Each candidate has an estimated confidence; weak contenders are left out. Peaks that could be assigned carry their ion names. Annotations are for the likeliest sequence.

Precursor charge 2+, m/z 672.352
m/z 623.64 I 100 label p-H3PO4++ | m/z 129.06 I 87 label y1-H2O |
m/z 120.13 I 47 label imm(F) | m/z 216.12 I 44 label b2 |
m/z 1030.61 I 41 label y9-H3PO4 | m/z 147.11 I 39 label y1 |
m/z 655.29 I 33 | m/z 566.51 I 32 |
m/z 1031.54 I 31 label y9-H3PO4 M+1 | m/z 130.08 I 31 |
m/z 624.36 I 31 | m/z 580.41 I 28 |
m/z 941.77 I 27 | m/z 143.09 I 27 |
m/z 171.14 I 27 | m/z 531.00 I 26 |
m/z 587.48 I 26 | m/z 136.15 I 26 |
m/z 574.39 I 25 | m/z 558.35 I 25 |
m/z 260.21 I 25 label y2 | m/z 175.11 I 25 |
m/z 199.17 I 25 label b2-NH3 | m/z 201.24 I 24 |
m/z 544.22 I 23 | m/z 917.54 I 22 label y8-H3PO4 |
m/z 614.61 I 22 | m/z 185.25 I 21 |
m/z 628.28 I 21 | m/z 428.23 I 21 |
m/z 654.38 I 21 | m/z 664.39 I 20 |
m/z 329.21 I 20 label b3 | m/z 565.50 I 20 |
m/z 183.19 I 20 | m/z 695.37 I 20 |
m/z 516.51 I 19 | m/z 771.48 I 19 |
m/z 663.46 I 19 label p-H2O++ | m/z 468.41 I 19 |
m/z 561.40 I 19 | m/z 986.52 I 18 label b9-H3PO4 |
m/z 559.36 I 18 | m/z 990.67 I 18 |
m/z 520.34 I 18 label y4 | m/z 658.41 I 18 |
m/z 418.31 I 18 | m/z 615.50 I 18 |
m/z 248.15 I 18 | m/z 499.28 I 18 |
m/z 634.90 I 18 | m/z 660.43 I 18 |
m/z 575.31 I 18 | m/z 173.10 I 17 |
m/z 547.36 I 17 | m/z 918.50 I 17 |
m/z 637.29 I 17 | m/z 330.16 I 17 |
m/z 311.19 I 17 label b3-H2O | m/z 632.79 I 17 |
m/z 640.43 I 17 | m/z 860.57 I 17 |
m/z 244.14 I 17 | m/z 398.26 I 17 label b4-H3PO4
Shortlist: {"SKIS[+79.9663]VNDFIIK": "confident"}
Calculated mass: 1342.6898 Da | Share of listed intensity explained: 36% | Bonds covered: 5 of 10 | Taxon: Homo sapiens | Residues the ladder does not order: S1-K2, S4-D7, F8-I9

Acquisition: Sample from Homo sapiens. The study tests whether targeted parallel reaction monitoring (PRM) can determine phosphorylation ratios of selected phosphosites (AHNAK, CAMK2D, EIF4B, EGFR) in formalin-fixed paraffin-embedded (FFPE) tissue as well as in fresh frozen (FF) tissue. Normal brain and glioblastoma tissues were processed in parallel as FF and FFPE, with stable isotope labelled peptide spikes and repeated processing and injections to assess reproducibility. The sample: material: fresh frozen brain tissue; clinical group: normal brain. The experiment used Orbitrap Fusion Lumos as its mass spectrometer. MS2 resolution: low (0.5 m/z tolerance).